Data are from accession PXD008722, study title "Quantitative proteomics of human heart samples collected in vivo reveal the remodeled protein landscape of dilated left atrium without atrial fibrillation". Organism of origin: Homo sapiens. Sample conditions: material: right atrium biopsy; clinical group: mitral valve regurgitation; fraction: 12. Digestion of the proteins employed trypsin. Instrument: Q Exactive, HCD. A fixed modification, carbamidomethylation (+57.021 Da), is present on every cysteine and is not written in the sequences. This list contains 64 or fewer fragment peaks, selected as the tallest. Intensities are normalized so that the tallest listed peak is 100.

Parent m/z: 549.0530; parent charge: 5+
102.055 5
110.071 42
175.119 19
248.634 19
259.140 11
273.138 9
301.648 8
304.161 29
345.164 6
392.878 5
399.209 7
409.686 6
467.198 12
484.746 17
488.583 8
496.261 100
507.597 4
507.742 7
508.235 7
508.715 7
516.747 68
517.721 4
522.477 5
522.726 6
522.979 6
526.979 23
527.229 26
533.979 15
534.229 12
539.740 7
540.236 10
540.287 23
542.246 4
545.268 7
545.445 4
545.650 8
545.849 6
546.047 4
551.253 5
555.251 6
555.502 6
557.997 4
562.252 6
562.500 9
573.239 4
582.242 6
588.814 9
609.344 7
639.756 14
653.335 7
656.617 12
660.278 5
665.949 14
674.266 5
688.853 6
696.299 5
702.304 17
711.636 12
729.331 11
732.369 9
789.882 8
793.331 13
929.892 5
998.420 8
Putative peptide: GHRGHGSEDTEDSAEHRHHLPSHR
P(correct): 99%
Elemental formula: C110H165N45O39
Calculated monoisotopic mass: 2740.2311 Da
Cleavages seen: 17 of 23
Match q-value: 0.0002
Organism: Homo sapiens
Neutral mass: 2740.229 Da
Labelled peaks:
y1 +R: 175.119
y3 +SH: 399.209
y4 +P: 496.261
y4²⁺: 248.634
y5 +L: 609.344
y9²⁺: 588.814
y9³⁺: 392.878
y10²⁺ +E: 653.335
y11²⁺ +A: 688.853
y12²⁺ +S: 732.369
y12³⁺: 488.583
y13²⁺ +D: 789.882
b5: 545.268
b5²⁺: 273.138
b6²⁺ +G: 301.648
b7²⁺ +S: 345.164
b8²⁺ +E: 409.686
b9²⁺ +D: 467.198
b10²⁺ +T: 517.721
b11²⁺ +E: 582.242
b12²⁺ +D: 639.756
b17²⁺: 929.892
b18²⁺ +H: 998.420
b18³⁺: 665.949
b19³⁺ +H: 711.636
b10-H2O²⁺: 508.715
b11-H2O²⁺: 573.239
b13-H2O²⁺: 674.266
precursor-H2O⁵⁺: 545.445
precursor-NH3⁵⁺: 545.650
imm E: 102.055
imm H: 110.071
precursor-NH3⁵⁺ 13C: 545.849
precursor-NH3⁵⁺ 13C2: 546.047